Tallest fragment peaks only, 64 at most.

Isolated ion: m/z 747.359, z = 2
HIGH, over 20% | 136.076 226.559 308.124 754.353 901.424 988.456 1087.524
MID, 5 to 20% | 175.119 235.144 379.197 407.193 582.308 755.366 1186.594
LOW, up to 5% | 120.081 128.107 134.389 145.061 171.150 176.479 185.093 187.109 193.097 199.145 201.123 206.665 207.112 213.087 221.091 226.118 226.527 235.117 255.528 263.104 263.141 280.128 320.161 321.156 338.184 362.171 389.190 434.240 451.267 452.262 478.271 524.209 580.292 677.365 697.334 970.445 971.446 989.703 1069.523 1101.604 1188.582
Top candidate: SGYVVSFGDMLYR
How sure: almost certain, 99%
PTMs: none | Chemical formula: C68H100N16O20S | Monoisotopic mass: 1492.7021 Da | Intensity explained: 84% | Bonds covered: 11 of 12 | Observed mass: 1492.703 Da | Stretches of unproven order: S1-G2
Interpreted peaks:
ion	m/z
y1	175.119
y2	338.184
y3	451.267
y4	582.308
y5	697.334
y6	754.353
y7	901.424
y8	988.456
y9	1087.524
y10	1186.594
b2	145.061
b3	308.124
b4	407.193
y2-NH3	321.156
y3-NH3	434.240
y8-H2O	970.445
y9-H2O	1069.523
a3	280.128
a4	379.197
internal VV-CO	171.150
internal VS	187.109
internal GY-CO	193.097
internal VV	199.145
internal GY	221.091
internal YV-CO	235.144
internal YV	263.141
internal GYV	320.161
imm(F)	120.081
imm(Y)	136.076
y8-H2O iso1	971.446

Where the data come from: Sample origin: Fomitopsis pinicola. Proteins run briefly into SDS-PAGE, excised as a single band, trypsin digested; peptides analysed by LC-MS/MS on an Orbitrap (Q-Exactive HF / Exploris 480). Protease for the digest: trypsin. Instrument used: Orbitrap Exploris 480.